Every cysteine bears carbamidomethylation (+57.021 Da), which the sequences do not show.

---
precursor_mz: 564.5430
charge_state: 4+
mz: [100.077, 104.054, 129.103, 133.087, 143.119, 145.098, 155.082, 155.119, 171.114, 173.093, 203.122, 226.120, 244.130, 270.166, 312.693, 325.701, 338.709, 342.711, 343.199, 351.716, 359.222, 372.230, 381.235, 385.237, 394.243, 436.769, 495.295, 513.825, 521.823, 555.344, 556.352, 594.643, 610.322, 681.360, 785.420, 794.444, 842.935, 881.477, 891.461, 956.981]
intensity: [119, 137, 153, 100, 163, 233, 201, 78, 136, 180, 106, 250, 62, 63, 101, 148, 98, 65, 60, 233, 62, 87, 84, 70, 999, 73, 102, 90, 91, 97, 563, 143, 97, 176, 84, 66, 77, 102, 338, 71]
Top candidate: ATAVMPDGQFKDISLADYKGK
Certainty: very high, 99%
Mods: none | Formula: C100H159N25O32S | Calculated monoisotopic mass: 2254.1304 Da | Bond coverage: 11 of 20 | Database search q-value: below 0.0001 | Residues the ladder does not order: A1-T2, G8-I13, Y18-K21
Fragment annotation:
immonium M: 104.054
y1-H2O: 129.103
a2: 145.098
b2-H2O: 155.082
b2: 173.093
b3-H2O: 226.120
b3: 244.130
b4: 343.199
y4: 495.295
y16+++: 594.643
y5: 610.322
y6: 681.360
y14++: 785.420
y7: 794.444
y15++: 842.935
y8: 881.477
y16++: 891.461
y17++: 956.981

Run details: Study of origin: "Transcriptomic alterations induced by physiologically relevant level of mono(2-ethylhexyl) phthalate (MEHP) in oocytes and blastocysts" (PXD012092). Species sampled: Bos taurus. The sample: material: in vitro matured oocytes (pool of 200). Digestion protease: trypsin. Data were collected on Q Exactive.